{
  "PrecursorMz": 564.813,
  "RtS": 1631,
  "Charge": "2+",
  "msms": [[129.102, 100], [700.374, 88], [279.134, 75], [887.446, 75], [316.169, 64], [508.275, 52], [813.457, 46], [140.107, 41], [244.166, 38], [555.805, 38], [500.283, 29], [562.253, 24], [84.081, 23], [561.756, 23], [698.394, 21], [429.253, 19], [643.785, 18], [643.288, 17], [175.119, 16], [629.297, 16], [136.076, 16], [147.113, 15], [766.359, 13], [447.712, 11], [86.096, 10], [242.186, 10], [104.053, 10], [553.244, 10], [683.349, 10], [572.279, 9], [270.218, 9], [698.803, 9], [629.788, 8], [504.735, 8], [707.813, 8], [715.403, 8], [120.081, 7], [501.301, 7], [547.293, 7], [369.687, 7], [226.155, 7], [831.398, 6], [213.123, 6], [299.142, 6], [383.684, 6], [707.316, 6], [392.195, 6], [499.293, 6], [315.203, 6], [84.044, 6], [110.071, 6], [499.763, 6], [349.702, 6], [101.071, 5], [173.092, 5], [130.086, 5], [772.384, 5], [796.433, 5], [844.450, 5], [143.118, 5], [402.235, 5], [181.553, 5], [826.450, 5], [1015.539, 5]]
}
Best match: MK[Propionyl]LPGRENK, probability 90%
Modifications: propionylation on K2 | Formula: C48H85N15O14S | Theoretical neutral mass: 1127.6121 Da | Matched intensity: 39% | Cleavages seen: 4 of 8 | From protein: Large ribosomal subunit protein eL18 (RPL18, Q07020) | Species: Homo sapiens | Stretches of unproven order: P4-N8
Peaks accounted for: [(147.113, "y1+"), (700.374, "y6+"), (813.457, "y7+"), (499.293, "y8++"), (316.169, "b2+"), (429.253, "b3+"), (129.102, "y1-H2O+"), (130.086, "y1-NH3+"), (683.349, "y6-NH3+"), (796.433, "y7-NH3+"), (299.142, "b2-NH3+"), (555.805, "p-H2O++"), (84.044, "E-H2O immonium"), (84.081, "K-NH3 immonium"), (86.096, "L/I immonium"), (104.053, "M immonium")]

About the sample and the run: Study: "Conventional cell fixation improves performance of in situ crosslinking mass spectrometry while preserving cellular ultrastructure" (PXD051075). Species in the dataset: Escherichia coli and Homo sapiens. The sample: strain: A549; material: cells; treatment: 4% formaldehyde fixation; dose: 1 mM labeling reagent; time: 30 min labeling; medium: Ham's F-12K with 10% FBS. The protease here was trypsin. The peptide ions were fragmented by HCD; the mass spectrometer was Orbitrap Eclipse.